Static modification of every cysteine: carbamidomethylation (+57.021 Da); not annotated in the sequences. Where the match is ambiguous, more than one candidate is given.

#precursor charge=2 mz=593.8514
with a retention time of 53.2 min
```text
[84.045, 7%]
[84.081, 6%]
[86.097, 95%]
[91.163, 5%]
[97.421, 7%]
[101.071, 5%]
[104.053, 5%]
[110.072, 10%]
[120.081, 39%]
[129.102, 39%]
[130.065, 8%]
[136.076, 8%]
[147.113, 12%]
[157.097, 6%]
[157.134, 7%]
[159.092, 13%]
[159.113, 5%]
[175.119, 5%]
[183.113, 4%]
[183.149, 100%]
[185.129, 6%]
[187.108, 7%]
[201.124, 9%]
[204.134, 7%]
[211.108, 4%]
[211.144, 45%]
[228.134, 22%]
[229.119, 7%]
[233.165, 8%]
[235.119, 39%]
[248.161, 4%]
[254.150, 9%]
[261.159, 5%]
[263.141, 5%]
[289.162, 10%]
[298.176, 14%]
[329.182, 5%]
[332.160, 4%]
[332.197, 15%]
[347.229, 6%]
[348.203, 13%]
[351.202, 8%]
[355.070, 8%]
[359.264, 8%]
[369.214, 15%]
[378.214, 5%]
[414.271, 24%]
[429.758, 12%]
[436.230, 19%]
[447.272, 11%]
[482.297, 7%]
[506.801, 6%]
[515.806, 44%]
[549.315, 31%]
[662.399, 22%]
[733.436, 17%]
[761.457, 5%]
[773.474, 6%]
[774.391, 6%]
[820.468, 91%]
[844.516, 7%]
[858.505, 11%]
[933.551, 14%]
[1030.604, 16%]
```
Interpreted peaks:
175.12: y1 +R
289.16: y3 +GG
436.23: y4 +F
549.32: y5 +I
662.40: y6 +I
733.44: y7 +A
820.47: y8 +S
933.55: y9 +I
1030.60: y10 +P
515.81: y10^2
157.10: b2 +GV
254.15: b3 +P
506.80: y10-18^2
129.10: a2
157.13: int. AI-28
183.11: int. IS-18
183.15: int. PI-28
185.13: int. AI
201.12: int. IS
211.14: int. PI
233.17: int. IF-28
261.16: int. IF
298.18: int. PIS
369.21: int. PISA
482.30: int. PISAI
86.10: immonium L/I
120.08: immonium F
Putative peptide: GVPISAIIFGGR - 0.50 / GVPISAILFGGR - 0.50
Leucine and isoleucine cannot be told apart here.
Observed mass: 1185.688 Da

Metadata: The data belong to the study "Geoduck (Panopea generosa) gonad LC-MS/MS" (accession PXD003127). Experimental condition: organism: Panopea generosa; material: gonad. The protease here was trypsin. Tandem mass spectra were obtained on Q Exactive by means of HCD fragmentation.